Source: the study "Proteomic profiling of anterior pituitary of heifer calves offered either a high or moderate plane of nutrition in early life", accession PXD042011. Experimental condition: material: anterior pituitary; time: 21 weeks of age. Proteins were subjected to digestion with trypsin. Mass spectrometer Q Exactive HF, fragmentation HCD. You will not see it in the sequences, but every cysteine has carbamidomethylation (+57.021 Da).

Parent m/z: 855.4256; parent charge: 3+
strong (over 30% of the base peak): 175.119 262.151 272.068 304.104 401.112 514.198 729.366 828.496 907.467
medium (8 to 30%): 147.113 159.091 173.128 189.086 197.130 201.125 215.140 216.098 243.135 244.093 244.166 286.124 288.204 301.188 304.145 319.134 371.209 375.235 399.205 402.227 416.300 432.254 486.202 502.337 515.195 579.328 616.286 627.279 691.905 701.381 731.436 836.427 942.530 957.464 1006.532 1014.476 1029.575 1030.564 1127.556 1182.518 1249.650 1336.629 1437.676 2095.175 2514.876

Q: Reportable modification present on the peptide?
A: Negative.

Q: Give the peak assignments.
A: y1 +R = 175.12, y2 +S = 262.15, y3 +I = 375.24, y4 +G = 432.25, y5 +F = 579.33, y7 +EQ = 836.43, y8 +A = 907.47, y9 +V = 1006.53, y12 +SEN = 1336.63, y13 +T = 1437.68, b5 = 616.29, b6 +I = 729.37, b8 +PM = 957.46, b9 +G = 1014.48, b10 +I = 1127.56, a6 = 701.38, int PMG = 286.12, int IPMG = 399.21

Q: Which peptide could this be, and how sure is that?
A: ARDCLIPMGITSENVAEQFGISR
Certainty: 99%

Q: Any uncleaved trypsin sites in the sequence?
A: 1; cleavage was missed after R2.

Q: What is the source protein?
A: Acetyl-CoA acyltransferase 1 (ACAA1, Q3ZC41), residues 174 to 196.

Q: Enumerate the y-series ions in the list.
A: y1, y2, y3, y4, y5, y7, y8, y9, y12 and y13.

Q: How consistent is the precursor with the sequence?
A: The theoretical m/z is 855.4247, which gives an error of +1.0 ppm.